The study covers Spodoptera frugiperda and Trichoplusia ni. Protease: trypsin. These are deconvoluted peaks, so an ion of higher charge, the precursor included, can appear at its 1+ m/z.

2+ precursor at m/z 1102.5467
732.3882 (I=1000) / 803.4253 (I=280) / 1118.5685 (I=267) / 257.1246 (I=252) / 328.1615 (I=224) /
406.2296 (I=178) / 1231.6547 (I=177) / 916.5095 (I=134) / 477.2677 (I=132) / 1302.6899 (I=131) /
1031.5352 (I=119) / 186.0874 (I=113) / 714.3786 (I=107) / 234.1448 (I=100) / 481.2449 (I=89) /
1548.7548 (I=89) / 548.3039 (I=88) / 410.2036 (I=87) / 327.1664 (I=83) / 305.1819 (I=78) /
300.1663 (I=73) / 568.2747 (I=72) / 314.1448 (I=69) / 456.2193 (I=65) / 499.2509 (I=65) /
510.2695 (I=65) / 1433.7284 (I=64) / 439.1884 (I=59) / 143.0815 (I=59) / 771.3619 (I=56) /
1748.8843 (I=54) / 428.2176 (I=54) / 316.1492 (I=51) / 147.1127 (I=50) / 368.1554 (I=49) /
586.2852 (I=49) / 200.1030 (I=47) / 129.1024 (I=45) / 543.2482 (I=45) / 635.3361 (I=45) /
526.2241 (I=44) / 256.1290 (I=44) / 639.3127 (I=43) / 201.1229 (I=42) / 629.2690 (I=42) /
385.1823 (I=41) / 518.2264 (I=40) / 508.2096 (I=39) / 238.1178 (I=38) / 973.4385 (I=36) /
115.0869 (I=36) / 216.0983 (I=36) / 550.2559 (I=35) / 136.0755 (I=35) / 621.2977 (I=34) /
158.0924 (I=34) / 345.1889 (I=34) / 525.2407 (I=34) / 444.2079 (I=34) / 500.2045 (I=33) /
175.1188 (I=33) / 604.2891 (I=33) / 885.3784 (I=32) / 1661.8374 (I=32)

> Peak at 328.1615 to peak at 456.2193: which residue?
Subtraction gives 128.0578, which matches the residue mass of glutamine (Q) (128.0586).

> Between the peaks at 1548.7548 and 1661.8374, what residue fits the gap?
The gap equals 113.0826 and corresponds to leucine or isoleucine (L/I), which has a residue mass of 113.0841.

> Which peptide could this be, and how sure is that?
AANAQSLDMALSDLAPSAATASK (prob. 0.99)

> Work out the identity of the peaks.
mz,ion
115.0869,a2
129.1024,y1-18
143.0815,b2
147.1127,y1
158.0924,AN-28 internal
186.0874,AN internal
200.1030,AQ internal
201.1229,SL internal
216.0983,QS internal
234.1448,y2
238.1178,APS-18 internal
256.1290,APS internal
257.1246,b3
300.1663,a4
305.1819,y3
314.1448,NAQ internal
316.1492,SLD internal
327.1664,APSA internal
328.1615,b4
385.1823,ANAQ internal
406.2296,y4
439.1884,b5-17
444.2079,QSLD internal
456.2193,b5
477.2677,y5
499.2509,PSAATA internal
525.2407,b6-18
526.2241,b6-17
543.2482,b6
548.3039,y6
635.3361,y7
639.3127,b7-17
714.3786,y8-18
732.3882,y8
771.3619,b8
803.4253,y9
885.3784,b9-17
916.5095,y10
973.4385,b10
1031.5352,y11
1118.5685,y12
1231.6547,y13
1302.6899,y14
1433.7284,y15
1548.7548,y16
1661.8374,y17
1748.8843,y18

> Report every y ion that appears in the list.
y1, y2, y3, y4, y5, y6, y7, y8, y9, y10, y11, y12, y13, y14, y15, y16, y17 and y18.

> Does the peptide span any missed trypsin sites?
None.

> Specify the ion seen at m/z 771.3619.
The peak at m/z 771.3619 is the ion b8, which here means the first 8 residues (AANAQSLD), charge 1+.